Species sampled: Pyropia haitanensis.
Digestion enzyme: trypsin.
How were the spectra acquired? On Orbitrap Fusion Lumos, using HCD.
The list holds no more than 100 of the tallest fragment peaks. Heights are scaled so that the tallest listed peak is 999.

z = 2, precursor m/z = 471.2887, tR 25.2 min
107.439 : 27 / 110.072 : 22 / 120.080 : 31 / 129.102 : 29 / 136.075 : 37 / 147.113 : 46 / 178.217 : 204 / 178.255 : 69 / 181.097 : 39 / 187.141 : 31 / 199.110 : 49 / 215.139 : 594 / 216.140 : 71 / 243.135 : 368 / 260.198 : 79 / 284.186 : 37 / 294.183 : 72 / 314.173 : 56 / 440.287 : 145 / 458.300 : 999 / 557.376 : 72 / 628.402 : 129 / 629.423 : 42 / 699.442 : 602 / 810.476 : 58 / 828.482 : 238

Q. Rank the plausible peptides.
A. IEAAVPTIK
Probability: 99%

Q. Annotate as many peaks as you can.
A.
* 129.102 = y1-H2O
* 147.113 = y1
* 181.097 = internal-PT-H2O
* 199.110 = internal-PT
* 215.139 = a2
* 243.135 = b2
* 260.198 = y2
* 314.173 = b3
* 440.287 = y4-H2O
* 458.300 = y4
* 628.402 = y6
* 699.442 = y7
* 810.476 = y8-H2O
* 828.482 = y8

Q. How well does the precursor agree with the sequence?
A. The calculated m/z equals 471.2869; accordingly, the error equals +3.7 ppm.